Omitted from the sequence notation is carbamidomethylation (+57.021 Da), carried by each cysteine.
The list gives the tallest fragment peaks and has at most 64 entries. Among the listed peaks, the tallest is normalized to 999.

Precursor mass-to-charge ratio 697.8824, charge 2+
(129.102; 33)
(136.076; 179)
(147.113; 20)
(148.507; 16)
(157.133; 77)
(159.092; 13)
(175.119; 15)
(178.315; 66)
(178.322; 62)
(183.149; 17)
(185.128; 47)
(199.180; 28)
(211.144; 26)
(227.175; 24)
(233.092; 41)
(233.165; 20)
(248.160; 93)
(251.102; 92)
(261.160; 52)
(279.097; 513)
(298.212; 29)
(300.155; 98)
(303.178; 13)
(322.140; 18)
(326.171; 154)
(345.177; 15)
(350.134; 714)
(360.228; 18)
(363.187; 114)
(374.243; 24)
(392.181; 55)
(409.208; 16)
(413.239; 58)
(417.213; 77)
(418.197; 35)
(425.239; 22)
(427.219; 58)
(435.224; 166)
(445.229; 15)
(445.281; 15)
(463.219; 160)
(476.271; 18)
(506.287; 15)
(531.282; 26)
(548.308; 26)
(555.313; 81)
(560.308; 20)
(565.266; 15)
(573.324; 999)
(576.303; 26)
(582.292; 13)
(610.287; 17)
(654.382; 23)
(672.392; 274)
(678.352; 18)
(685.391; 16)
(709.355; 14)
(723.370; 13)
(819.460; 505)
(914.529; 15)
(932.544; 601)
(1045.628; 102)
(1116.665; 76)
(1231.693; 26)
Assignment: YDAILFVPIDTK (99%)
Modifications: none | Molecular formula: C67H103N13O19 | Theoretical neutral mass: 1393.7493 Da | Order not fixed by the main ion series: none
Ions assigned: 573.324: y(5) | 350.134: b(3) | 932.544: y(8) | 279.097: b(2) | 819.460: y(7) | 672.392: y(6) | 136.076: Y immonium | 435.224: a(4) | 463.219: b(4) | 326.171: int. PID | 363.187: y(3) | 1045.628: y(9) | 300.155: int. DAI | 248.160: y(2) | 251.102: a(2) | 555.313: y(5)-H2O | 157.133: int. AI-CO | 1116.665: y(10) | 427.219: int. PIDT | 413.239: int. DAIL | 261.160: int. LF | 185.128: int. AI | 129.102: y(1)-H2O | 298.212: int. AIL | 199.180: int. IL-CO | 576.303: b(5) | 1231.693: y(11) | 211.144: int. PI | 548.308: a(5) | 374.243: int. ILF | 227.175: int. IL | 654.382: y(6)-H2O | 425.239: int. VPID | 233.165: int. LF-CO | 147.113: y(1) | 476.271: y(4) | 322.140: a(3) | 360.228: int. LFV | 183.149: int. PI-CO | 445.281: int. AILF | 345.177: y(3)-H2O | 914.529: y(8)-H2O | 723.370: b(6)

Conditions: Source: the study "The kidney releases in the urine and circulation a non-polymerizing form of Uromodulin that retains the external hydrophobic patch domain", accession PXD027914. Sample conditions: organism: Homo sapiens; method: Orbitrap Fusion Lumos, trypsin digest, EThcD. The digest was prepared with trypsin. The technique used to fragment the peptides was HCD.